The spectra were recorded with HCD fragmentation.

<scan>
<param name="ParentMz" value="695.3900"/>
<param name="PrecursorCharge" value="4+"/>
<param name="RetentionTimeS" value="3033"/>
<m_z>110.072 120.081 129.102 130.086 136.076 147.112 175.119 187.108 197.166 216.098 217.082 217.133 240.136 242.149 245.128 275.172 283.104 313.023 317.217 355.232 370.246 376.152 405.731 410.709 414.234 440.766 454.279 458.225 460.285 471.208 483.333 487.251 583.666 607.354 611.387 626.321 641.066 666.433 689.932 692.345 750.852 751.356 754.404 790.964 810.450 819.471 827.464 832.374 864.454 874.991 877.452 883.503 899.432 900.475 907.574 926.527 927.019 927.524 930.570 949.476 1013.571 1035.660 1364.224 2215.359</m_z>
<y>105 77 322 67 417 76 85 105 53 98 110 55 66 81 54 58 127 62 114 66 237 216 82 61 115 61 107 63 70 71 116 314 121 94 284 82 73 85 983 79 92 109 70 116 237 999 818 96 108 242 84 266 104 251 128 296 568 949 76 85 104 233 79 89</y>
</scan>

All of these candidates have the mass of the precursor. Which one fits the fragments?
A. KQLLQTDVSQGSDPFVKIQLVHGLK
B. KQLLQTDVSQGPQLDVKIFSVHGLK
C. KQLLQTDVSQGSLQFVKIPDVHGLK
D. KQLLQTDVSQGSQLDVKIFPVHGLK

Chosen: A (KQLLQTDVSQGSDPFVKIQLVHGLK).

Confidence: 90%
Labelled peaks:
| m/z | ion |
|---|---|
| 110.072 | imm(H) |
| 120.081 | b2-H2O²⁺ |
| 129.102 | y1-H2O |
| 130.086 | y1-NH3 |
| 147.112 | y1 |
| 187.108 | int(VS) |
| 216.098 | int(SQ) |
| 217.082 | int(TD) |
| 217.133 | int(PF-CO) |
| 240.136 | b2-NH3 |
| 242.149 | int(QL) |
| 245.128 | int(PF) |
| 317.217 | y3 |
| 355.232 | int(QLL) |
| 370.246 | b3 |
| 414.234 | b7²⁺ |
| 454.279 | y4 |
| 458.225 | int(LQTD) |
| 460.285 | y12³⁺ |
| 483.333 | b4 |
| 611.387 | b5 |
| 666.433 | y6 |
| 689.932 | y12²⁺ |
| 692.345 | b13-NH3²⁺ |
| 790.964 | y14²⁺ |
| 810.450 | b7-NH3 |
| 819.471 | y15²⁺ |
| 827.464 | b7 |
| 874.991 | y16-NH3²⁺ |
| 883.503 | y16²⁺ |
| 907.574 | y8 |
| 926.527 | b8 |
| 927.019 | y17²⁺ |
| 927.524 | y17²⁺+i |
| 1013.571 | b9 |
| 1035.660 | y9 |